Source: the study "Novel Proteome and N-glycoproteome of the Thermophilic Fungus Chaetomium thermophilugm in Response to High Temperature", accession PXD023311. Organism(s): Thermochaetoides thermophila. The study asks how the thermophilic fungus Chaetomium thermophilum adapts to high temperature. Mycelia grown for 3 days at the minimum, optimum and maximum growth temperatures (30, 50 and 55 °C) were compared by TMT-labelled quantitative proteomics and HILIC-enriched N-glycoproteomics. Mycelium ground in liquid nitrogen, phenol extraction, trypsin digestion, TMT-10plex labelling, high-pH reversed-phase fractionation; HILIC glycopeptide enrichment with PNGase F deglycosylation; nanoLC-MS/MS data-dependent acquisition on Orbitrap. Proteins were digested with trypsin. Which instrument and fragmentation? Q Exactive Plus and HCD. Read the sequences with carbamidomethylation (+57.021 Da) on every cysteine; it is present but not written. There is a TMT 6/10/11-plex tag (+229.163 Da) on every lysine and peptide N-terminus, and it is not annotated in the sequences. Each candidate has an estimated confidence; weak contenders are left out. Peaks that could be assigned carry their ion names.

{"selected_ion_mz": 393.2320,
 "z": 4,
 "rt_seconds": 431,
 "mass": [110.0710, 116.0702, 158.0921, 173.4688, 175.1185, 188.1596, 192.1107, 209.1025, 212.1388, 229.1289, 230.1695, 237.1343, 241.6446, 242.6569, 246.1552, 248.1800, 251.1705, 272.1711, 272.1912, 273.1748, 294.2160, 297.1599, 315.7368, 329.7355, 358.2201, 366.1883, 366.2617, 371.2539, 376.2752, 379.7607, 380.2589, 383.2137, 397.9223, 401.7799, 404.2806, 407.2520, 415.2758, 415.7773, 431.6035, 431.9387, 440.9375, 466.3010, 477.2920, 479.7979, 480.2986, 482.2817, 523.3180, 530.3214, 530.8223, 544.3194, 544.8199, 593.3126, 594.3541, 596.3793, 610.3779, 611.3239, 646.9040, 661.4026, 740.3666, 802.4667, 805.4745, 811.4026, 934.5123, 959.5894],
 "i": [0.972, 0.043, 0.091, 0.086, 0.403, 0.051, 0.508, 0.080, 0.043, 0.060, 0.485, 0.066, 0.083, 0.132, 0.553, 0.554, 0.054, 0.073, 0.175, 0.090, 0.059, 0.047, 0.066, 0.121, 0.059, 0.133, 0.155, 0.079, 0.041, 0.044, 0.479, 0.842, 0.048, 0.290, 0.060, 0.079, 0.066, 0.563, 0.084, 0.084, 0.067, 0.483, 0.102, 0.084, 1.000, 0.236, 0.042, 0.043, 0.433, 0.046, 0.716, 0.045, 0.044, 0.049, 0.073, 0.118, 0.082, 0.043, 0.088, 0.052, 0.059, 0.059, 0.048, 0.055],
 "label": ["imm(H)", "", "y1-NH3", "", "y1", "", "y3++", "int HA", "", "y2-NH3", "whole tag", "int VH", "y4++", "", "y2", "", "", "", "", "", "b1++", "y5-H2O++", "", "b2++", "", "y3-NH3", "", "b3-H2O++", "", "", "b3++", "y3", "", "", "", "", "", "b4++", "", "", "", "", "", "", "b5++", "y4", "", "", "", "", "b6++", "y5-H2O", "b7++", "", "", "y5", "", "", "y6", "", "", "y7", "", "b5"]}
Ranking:
#1 KATAEEVHAR | 99%
Calculated mass: 1568.9040 Da
Precursor error: -3.3 ppm
Intensity explained: 66%
Cleavages seen: 9 of 9
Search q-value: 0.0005
Protein match: Zinc finger domain-containing protein (CTHT_0035280, G0S6R0)
Protein positions: 135-144
Taxon: Chaetomium thermophilum
Measured neutral mass: 1568.899 Da